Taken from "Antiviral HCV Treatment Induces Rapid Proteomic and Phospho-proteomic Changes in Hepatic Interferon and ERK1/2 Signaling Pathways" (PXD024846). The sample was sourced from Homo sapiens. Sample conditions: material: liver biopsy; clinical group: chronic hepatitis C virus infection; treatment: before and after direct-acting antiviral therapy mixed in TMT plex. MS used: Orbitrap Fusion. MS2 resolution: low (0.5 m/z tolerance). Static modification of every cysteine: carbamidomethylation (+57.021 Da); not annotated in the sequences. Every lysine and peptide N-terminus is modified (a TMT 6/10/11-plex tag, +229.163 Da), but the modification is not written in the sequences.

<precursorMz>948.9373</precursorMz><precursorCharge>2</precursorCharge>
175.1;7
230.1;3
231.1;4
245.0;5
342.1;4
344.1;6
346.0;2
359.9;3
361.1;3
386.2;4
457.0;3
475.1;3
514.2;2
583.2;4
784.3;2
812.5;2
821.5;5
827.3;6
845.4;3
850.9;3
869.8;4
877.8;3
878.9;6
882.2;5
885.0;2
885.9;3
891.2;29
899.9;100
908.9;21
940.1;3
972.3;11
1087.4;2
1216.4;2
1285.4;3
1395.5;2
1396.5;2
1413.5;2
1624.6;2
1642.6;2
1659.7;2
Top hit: RQS[Phospho]EDSTFYLGER (98%)
Elemental formula: C75[13C]4H123N21[15N]O30P
Precursor mass error: -0.9 ppm
Matched intensity: 58%
Bonds covered: 7 of 12
Protein match: Ceruloplasmin (CP, P00450)
Residues: 720-732
Precursor neutral mass: 1895.860 Da
Order taken from the database: S6-T7, F8-E12
Interpreted peaks:
175.1;7 <y1>
230.1;3 <none>
231.1;4 <none>
245.0;5 <none>
342.1;4 <none>
344.1;6 <y3-17>
346.0;2 <none>
359.9;3 <none>
361.1;3 <none>
386.2;4 <b1>
457.0;3 <y4-17>
475.1;3 <none>
514.2;2 <b2>
583.2;4 <b3-98>
784.3;2 <y6>
812.5;2 <none>
821.5;5 <none>
827.3;6 <b5-98>
845.4;3 <none>
850.9;3 <none>
869.8;4 <none>
877.8;3 <none>
878.9;6 <none>
882.2;5 <none>
885.0;2 <none>
885.9;3 <none>
891.2;29 <none>
899.9;100 <parent-98^2>
908.9;21 <none>
940.1;3 <parent-18^2>
972.3;11 <y8>
1087.4;2 <y9>
1216.4;2 <y10>
1285.4;3 <y11-98>
1395.5;2 <a9>
1396.5;2 <none>
1413.5;2 <y12-98>
1624.6;2 <b12-98>
1642.6;2 <none>
1659.7;2 <none>